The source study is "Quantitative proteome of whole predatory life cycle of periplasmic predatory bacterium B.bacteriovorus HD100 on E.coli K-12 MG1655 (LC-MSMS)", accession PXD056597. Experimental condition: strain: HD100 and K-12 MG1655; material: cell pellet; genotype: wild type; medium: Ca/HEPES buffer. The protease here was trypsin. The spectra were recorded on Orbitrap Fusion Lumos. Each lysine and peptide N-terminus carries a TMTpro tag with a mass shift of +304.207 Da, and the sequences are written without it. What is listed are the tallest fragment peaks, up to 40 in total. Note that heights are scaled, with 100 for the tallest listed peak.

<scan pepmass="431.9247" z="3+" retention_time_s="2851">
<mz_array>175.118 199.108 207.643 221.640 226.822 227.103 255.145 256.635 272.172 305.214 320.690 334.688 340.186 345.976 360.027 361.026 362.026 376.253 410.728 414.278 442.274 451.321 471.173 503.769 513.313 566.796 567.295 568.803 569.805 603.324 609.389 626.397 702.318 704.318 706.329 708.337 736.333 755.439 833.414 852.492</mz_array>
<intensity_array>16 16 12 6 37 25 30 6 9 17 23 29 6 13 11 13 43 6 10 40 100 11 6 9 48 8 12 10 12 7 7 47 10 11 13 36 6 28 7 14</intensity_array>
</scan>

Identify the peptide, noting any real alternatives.
HPEIAGIPR
Confidence: confident, 99%
Alternatives: nothing close

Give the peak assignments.
y(1)	175.118
int PE-CO	199.108
b(1)^2+	221.640
int PE	227.103
y(2)-NH3	255.145
y(2)	272.172
tag ion	305.214
b(3)^2+	334.688
int PEI	340.186
a(1)	414.278
b(1)	442.274
y(5)	513.313
y(6)	626.397
y(7)	755.439
b(5)	852.492